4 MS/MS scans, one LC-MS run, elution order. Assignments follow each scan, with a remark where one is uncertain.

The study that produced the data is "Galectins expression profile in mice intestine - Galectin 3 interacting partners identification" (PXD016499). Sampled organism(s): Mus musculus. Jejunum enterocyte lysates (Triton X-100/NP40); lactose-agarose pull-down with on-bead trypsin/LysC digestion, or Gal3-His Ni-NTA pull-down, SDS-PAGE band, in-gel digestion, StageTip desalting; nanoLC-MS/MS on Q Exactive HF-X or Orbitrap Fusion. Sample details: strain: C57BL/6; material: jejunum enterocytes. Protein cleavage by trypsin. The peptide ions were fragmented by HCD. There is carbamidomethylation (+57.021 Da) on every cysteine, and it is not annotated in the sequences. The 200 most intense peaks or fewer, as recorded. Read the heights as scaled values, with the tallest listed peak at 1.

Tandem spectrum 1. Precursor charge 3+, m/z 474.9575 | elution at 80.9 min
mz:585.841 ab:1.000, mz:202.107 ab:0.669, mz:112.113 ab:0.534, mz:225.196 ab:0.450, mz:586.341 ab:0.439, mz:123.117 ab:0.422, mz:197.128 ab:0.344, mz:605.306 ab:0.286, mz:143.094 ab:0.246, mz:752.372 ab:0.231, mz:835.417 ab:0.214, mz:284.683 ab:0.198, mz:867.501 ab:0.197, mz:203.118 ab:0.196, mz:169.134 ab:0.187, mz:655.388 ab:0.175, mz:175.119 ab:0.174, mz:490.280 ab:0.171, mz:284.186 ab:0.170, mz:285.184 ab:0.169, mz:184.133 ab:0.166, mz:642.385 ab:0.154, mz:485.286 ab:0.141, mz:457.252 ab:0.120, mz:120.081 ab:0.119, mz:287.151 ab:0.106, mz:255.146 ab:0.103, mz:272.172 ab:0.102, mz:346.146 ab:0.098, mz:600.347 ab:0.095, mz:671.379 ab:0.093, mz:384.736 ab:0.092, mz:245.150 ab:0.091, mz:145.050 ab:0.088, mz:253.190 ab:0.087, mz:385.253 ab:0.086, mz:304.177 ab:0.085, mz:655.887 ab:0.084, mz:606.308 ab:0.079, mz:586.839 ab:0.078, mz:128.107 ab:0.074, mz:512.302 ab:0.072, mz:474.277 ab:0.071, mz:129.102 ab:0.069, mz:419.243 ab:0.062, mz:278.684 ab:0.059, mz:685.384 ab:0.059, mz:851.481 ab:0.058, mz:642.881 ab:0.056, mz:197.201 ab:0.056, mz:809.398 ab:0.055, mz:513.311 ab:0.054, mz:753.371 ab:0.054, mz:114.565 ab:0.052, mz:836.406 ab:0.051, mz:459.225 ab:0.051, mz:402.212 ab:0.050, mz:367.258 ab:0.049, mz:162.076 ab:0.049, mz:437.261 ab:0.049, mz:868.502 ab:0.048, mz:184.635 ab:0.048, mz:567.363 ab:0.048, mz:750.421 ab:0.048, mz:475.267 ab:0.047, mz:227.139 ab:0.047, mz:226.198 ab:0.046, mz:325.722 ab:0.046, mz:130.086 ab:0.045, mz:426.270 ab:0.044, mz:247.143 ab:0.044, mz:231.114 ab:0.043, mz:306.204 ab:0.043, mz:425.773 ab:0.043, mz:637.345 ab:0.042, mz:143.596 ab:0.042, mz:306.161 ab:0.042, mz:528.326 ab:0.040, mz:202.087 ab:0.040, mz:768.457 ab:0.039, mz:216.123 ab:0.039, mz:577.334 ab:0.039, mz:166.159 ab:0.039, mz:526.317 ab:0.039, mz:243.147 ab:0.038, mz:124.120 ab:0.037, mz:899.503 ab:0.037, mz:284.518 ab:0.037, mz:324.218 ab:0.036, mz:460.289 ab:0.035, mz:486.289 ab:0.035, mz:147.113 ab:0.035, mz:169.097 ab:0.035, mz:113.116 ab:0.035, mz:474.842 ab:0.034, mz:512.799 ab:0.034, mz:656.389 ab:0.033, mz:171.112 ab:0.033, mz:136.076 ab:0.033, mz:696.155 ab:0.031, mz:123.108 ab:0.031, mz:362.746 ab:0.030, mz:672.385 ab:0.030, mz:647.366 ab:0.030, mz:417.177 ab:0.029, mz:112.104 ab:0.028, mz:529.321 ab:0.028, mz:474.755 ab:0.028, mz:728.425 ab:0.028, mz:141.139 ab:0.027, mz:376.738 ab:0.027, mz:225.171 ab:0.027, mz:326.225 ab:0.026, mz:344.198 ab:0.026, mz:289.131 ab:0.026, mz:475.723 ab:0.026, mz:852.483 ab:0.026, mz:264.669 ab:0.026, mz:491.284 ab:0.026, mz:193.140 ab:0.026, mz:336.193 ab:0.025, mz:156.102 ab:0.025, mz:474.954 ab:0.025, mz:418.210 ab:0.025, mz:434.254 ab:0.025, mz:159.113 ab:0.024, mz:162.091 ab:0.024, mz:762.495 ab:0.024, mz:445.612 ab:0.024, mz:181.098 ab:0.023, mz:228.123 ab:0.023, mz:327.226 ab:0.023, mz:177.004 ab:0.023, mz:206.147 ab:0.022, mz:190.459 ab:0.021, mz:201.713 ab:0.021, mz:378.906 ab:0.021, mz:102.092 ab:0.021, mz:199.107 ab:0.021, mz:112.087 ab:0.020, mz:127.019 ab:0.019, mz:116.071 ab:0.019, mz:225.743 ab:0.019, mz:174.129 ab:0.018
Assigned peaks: imm(R-NH3) = 112.087, a1 = 112.113, a1+i = 113.116, imm(F) = 120.081, y1 = 175.119, a2 = 225.196, a2+i = 226.198, b2 = 253.190, y2-NH3 = 255.146, y2 = 272.172, b4²⁺ = 278.684, y6²⁺ = 336.193, b6²⁺ = 376.738, y3 = 385.253, y8²⁺ = 434.254, p³⁺ = 474.954, y9²⁺ = 512.302, y9²⁺+i = 512.799, y10-NH3²⁺ = 577.334, y10²⁺ = 585.841, y10²⁺+i = 586.341, y10²⁺+2i = 586.839, y5 = 600.347, y11²⁺ = 642.385, y11²⁺+i = 642.881, y6 = 671.379, y6+i = 672.385, y8 = 867.501, y8+i = 868.502
Candidate: [Delta:H(2)C(2)]-ILFRPVASQLPR (80%)

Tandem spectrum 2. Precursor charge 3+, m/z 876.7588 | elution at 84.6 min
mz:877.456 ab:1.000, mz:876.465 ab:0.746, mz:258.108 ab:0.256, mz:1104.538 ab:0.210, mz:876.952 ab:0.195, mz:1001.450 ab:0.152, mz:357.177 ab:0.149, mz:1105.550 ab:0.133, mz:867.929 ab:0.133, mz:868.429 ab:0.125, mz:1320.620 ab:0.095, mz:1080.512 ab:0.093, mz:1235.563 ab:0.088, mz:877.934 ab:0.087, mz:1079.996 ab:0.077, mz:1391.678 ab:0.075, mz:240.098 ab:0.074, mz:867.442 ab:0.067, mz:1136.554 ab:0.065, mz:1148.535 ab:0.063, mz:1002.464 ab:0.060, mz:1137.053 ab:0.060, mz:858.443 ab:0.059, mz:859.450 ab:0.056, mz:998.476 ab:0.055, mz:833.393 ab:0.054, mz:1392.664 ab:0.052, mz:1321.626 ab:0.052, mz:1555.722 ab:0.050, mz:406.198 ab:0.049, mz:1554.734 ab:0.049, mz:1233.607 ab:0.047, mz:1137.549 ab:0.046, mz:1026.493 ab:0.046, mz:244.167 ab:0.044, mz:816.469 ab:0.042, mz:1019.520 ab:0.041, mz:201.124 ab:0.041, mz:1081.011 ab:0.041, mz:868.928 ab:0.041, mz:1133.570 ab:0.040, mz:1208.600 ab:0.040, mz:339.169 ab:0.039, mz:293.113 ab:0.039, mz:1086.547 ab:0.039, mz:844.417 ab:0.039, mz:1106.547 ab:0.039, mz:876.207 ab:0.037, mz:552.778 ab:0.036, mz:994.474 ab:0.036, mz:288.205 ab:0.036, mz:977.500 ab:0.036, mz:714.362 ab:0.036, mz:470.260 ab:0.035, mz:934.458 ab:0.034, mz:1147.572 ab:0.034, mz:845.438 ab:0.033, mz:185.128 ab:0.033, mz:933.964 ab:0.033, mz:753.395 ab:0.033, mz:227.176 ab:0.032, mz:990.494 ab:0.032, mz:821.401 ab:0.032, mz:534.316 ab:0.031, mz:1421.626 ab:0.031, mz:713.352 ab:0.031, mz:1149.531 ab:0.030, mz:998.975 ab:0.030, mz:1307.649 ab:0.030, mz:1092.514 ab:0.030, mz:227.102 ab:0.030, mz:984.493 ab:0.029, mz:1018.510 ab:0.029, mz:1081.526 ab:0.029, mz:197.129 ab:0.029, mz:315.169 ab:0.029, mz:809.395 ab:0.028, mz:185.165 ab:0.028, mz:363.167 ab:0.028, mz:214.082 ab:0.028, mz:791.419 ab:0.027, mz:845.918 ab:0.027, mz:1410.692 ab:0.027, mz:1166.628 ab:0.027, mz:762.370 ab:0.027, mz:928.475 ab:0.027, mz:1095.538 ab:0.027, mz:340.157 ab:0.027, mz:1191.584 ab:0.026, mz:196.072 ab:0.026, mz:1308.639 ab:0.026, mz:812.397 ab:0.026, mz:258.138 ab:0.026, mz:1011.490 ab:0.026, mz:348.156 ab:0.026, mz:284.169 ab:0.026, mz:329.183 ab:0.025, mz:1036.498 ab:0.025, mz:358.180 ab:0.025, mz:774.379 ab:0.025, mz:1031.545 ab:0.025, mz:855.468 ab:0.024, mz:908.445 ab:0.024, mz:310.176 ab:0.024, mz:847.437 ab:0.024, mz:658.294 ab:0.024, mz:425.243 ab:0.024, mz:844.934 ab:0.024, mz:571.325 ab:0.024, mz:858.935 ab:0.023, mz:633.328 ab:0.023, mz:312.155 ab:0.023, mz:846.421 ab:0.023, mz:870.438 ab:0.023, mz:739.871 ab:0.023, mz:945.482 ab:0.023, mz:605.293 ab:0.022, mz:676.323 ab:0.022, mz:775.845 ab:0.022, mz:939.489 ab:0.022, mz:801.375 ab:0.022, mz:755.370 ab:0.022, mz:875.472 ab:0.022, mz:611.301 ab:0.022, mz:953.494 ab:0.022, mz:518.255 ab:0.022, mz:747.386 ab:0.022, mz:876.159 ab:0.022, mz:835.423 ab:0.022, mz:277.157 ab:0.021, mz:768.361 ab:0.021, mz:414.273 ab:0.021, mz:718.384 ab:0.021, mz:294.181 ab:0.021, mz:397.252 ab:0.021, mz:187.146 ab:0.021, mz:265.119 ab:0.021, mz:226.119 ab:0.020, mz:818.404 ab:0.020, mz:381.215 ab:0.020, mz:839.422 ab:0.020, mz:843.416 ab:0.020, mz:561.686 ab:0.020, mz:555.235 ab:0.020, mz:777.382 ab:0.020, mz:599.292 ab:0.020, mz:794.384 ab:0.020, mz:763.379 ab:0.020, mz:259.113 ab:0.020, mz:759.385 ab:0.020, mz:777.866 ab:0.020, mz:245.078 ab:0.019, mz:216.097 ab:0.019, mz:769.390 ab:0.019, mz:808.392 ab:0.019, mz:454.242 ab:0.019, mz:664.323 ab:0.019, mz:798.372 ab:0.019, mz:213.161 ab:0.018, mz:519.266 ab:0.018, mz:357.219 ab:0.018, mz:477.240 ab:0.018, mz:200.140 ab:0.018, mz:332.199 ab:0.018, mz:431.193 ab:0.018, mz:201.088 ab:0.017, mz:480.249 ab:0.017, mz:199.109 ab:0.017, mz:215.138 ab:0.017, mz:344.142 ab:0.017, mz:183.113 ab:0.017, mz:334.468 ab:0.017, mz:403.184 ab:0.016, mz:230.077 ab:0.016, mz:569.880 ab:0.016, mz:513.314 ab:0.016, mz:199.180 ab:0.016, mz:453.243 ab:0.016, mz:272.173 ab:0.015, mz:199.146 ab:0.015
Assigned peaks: b2-H2O = 240.098, b2 = 258.108, b2+i = 259.113, y2 = 284.169, a3 = 329.183, b3-H2O = 339.169, b3-NH3 = 340.157, b3 = 357.177, b3+i = 358.180, int AQY = 363.167, y3 = 397.252, int LYE = 406.198, b4-NH3 = 453.243, b4 = 470.260, y4 = 534.316, y9²⁺ = 552.778, b5 = 633.328, b6 = 762.370, b6+i = 763.379, y6-NH3 = 774.379, y13²⁺ = 777.866, y6 = 791.419, y14-NH3²⁺ = 833.393, b7-NH3 = 858.443, b7-NH3+i = 859.450, b8-H2O = 928.475, y16²⁺ = 933.964, y16²⁺+i = 934.458, y17²⁺ = 998.476, y17²⁺+i = 998.975, y18²⁺ = 1079.996, y9-H2O = 1086.547, y9 = 1104.538, y9+i = 1105.550, y9+2i = 1106.547, y19²⁺ = 1136.554, y19²⁺+i = 1137.053, y19²⁺+2i = 1137.549, y10 = 1233.607, y11 = 1320.620, y11+i = 1321.626, y12 = 1391.678, y13 = 1554.734
Candidate: [Acetyl]-TNVLYELAQYASEPSEQEHLHK (90%)

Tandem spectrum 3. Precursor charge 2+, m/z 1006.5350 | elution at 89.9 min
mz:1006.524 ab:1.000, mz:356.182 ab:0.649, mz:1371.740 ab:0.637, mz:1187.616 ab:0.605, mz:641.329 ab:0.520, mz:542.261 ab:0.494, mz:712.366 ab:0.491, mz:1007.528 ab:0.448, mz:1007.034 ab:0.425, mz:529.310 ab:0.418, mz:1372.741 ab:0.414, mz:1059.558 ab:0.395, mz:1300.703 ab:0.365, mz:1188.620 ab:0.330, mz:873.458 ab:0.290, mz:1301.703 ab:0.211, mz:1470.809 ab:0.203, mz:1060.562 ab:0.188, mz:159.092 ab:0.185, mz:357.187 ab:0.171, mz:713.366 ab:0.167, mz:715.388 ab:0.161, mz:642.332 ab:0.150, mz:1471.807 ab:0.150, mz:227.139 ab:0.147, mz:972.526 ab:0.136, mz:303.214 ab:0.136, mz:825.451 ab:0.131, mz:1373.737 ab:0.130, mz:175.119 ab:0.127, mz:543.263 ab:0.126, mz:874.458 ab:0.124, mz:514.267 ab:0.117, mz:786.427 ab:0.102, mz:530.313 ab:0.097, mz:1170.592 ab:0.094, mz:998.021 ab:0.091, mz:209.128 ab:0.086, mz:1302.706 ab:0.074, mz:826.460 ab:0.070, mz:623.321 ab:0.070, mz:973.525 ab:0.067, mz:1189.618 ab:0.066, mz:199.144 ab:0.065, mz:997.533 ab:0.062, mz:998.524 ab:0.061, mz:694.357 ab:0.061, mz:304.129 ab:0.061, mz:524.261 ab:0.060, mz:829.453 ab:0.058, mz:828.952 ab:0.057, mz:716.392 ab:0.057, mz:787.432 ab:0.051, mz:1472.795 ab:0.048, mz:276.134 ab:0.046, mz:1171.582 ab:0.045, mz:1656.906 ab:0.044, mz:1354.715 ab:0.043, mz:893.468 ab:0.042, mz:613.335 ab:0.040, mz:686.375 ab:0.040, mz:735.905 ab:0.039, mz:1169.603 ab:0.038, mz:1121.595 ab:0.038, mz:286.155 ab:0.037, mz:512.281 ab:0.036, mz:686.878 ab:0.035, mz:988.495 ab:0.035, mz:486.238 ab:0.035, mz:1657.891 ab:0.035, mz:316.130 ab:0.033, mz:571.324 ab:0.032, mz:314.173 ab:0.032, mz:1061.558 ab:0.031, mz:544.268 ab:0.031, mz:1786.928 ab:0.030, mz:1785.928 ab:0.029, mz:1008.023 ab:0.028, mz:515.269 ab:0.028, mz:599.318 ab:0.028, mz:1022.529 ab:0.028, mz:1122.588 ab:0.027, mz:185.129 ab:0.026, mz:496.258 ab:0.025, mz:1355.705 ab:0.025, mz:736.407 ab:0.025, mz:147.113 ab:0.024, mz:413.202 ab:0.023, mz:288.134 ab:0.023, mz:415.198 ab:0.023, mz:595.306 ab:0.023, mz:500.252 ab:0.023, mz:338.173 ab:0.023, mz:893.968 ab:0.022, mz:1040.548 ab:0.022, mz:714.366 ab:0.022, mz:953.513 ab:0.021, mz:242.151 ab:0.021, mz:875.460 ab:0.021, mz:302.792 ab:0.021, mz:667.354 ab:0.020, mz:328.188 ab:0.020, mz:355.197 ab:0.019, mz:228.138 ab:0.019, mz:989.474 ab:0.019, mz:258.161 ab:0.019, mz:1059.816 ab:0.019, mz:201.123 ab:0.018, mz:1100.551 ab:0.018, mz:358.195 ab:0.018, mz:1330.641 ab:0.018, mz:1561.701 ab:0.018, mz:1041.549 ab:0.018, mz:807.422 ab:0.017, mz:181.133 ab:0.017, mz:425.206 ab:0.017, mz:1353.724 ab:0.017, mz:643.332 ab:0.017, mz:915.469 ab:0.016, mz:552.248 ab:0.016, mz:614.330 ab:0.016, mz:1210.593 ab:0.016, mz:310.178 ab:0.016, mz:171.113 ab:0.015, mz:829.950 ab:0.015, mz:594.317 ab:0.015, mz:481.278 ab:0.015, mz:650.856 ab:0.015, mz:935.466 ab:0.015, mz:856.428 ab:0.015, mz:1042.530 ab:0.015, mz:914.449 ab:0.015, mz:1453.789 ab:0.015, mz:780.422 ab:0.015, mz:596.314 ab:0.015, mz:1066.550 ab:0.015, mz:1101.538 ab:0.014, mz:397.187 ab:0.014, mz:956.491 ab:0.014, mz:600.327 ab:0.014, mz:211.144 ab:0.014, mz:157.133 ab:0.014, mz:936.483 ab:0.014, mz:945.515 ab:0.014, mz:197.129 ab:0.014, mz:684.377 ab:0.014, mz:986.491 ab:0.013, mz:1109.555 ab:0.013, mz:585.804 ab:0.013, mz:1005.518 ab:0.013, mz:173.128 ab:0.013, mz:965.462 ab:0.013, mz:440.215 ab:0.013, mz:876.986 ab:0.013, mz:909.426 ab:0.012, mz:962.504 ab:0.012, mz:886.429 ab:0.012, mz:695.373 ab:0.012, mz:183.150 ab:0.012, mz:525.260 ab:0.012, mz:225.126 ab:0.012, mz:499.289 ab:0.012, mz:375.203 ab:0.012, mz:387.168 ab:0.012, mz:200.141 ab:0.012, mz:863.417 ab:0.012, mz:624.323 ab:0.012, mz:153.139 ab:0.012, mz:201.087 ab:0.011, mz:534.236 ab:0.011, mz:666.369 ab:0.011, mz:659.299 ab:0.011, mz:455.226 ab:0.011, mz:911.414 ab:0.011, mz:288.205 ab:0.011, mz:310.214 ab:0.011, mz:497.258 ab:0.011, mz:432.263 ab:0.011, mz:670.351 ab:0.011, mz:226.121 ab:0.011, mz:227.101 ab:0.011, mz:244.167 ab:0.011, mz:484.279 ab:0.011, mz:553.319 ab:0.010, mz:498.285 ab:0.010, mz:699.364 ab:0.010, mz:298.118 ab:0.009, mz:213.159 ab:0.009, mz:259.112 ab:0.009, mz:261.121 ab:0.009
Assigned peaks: int AI-CO = 157.133, imm(W) = 159.092, int VA = 171.113, y1 = 175.119, int AI = 185.129, a2 = 199.144, int AE = 201.087, b2-H2O = 209.128, int PE = 227.101, b2 = 227.139, int IQ = 242.151, int WV-CO = 258.161, int WV = 286.155, int EW-CO = 288.134, int EW-H2O = 298.118, y2 = 303.214, int EW = 316.130, a3 = 328.188, b3-H2O = 338.173, int PEK = 355.197, b3 = 356.182, b3+i = 357.187, int AEW = 387.168, int EWV-H2O = 397.187, int EWV = 415.198, int AEWV = 486.238, y4-NH3 = 512.281, a4 = 514.267, a4+i = 515.269, y4 = 529.310, y4+i = 530.313, b4 = 542.261, b4+i = 543.263, b4+2i = 544.268, y10-NH3²⁺ = 585.804, y10²⁺ = 594.317, a5 = 613.335, b5-H2O = 623.321, b5-H2O+i = 624.323, b5 = 641.329, b5+i = 642.332, b5+2i = 643.332, y11²⁺ = 650.856, a6 = 684.377, y12²⁺ = 686.375, y12²⁺+i = 686.878, b6-H2O = 694.357, b6 = 712.366, b6+i = 713.366, b6+2i = 714.366, y5 = 715.388, y5+i = 716.392, y13²⁺ = 735.905, y13²⁺+i = 736.407, y6 = 786.427, y6+i = 787.432, b7 = 825.451, b7+i = 826.460, y14²⁺ = 828.952, y14²⁺+i = 829.453, y14²⁺+2i = 829.950, y7-NH3 = 856.428, y7 = 873.458, y7+i = 874.458, y7+2i = 875.460, y15²⁺ = 893.468, y15²⁺+i = 893.968, b8-NH3 = 936.483, b8 = 953.513, y8 = 972.526, y8+i = 973.525, p-H2O²⁺ = 997.533, p-NH3²⁺ = 998.021, p-NH3²⁺+i = 998.524, b9-H2O = 1022.529, b9 = 1040.548, b9+i = 1041.549, y9-NH3 = 1042.530, y9 = 1059.558, y9+i = 1060.562, y9+2i = 1061.558, b10-H2O = 1121.595, y10-H2O = 1169.603, y10-NH3 = 1170.592, y10 = 1187.616, y10+i = 1188.620, y10+2i = 1189.618, y11 = 1300.703, y11+i = 1301.703, y11+2i = 1302.706, y12-H2O = 1353.724, y12-NH3 = 1354.715, y12 = 1371.740, y12+i = 1372.741, y12+2i = 1373.737, y13-NH3 = 1453.789, y13 = 1470.809, y13+i = 1471.807, y15 = 1785.928, y15+i = 1786.928
Candidate: [Acetyl]-LAEWVAIQSVSAWPEKR (85%)

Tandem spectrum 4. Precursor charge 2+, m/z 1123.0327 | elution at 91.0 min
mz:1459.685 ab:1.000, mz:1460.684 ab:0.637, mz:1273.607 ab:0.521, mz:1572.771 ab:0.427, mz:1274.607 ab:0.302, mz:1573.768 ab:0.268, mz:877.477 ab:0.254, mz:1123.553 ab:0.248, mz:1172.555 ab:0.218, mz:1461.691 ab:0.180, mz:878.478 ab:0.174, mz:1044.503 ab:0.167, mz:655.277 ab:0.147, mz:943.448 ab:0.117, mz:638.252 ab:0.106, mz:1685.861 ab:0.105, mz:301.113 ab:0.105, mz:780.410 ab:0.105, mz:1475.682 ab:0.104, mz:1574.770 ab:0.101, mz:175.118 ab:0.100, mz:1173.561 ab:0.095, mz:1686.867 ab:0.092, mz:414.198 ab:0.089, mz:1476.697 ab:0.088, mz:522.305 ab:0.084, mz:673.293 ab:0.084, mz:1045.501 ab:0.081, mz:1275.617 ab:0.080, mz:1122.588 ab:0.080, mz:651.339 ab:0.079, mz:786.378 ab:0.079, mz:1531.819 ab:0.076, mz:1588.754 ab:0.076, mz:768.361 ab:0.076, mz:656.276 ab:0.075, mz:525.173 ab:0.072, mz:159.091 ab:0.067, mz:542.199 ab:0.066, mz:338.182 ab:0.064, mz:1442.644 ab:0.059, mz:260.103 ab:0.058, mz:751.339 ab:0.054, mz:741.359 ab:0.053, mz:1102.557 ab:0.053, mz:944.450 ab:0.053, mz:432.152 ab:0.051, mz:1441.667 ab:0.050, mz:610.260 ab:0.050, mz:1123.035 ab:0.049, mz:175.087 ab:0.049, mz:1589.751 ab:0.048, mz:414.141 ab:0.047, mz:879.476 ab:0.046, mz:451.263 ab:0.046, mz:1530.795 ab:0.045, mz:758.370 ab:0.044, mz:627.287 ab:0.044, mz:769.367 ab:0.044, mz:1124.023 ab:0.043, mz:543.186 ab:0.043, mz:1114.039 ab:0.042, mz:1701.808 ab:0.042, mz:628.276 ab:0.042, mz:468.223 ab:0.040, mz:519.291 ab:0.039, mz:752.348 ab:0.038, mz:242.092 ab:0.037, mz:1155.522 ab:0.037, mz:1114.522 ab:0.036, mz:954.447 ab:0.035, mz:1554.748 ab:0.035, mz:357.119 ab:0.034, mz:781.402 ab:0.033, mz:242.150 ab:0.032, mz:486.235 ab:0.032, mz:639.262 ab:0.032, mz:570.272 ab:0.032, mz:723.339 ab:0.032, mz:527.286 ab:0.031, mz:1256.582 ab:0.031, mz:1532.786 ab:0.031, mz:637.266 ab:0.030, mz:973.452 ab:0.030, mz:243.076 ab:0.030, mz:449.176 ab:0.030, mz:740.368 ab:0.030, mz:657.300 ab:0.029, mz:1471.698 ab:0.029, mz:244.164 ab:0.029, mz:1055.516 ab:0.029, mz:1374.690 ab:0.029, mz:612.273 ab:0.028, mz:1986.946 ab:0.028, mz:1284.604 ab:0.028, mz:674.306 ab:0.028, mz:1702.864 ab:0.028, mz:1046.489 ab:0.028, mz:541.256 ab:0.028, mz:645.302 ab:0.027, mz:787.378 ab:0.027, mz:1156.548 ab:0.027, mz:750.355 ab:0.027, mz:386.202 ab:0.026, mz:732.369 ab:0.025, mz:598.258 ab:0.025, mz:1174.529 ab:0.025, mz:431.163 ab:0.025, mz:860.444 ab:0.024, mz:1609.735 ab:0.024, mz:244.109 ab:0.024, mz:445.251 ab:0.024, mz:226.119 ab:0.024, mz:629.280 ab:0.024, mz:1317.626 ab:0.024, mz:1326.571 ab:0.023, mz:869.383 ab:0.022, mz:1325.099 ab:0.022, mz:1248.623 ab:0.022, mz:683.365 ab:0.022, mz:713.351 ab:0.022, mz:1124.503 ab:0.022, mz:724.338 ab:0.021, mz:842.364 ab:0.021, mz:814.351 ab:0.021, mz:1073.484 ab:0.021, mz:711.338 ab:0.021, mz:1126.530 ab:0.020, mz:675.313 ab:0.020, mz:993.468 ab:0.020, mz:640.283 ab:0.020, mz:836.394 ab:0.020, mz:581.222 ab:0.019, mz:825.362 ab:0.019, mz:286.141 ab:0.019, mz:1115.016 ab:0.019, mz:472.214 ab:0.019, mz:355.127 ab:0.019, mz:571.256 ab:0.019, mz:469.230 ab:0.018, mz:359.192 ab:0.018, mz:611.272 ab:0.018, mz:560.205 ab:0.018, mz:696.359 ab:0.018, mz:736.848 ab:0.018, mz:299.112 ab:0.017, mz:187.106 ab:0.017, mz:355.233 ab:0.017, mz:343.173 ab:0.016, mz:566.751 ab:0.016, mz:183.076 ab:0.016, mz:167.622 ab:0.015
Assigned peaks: imm(W) = 159.091, y1 = 175.118, b2-H2O = 242.092, int QL = 242.150, b2 = 260.103, b3-H2O = 299.112, int GDQ = 301.113, y2 = 338.182, int QLI = 355.233, b4-H2O = 414.141, int GDQL = 414.198, b4 = 432.152, y3 = 451.263, y4 = 522.305, b5-H2O = 542.199, b5-NH3 = 543.186, b5 = 560.205, a6 = 645.302, y5 = 651.339, b6-H2O = 655.277, b6-H2O+i = 656.276, b6 = 673.293, b7-H2O = 768.361, b7-H2O+i = 769.367, b7 = 786.378, b7+i = 787.378, y7 = 943.448, y7+i = 944.450, b8-H2O = 954.447, y16²⁺ = 993.468, y8 = 1044.503, y8+i = 1045.501, p-H2O²⁺ = 1114.039, p-NH3²⁺ = 1114.522, p-NH3²⁺+i = 1115.016, p²⁺ = 1123.035, y9-NH3 = 1155.522, y9 = 1172.555, y9+i = 1173.561, y10-NH3 = 1256.582, y10 = 1273.607, y10+i = 1274.607, y10+2i = 1275.617, b11-H2O = 1284.604, y11-H2O = 1441.667, y11-NH3 = 1442.644, y11 = 1459.685, y11+i = 1460.684, y11+2i = 1461.691, y12-H2O = 1554.748, y12 = 1572.771, y12+i = 1573.768, y12+2i = 1574.770, y13 = 1685.861, y13+i = 1686.867
Candidate: GW[Oxidation]GDQLIWTQTYEEALYR (75%)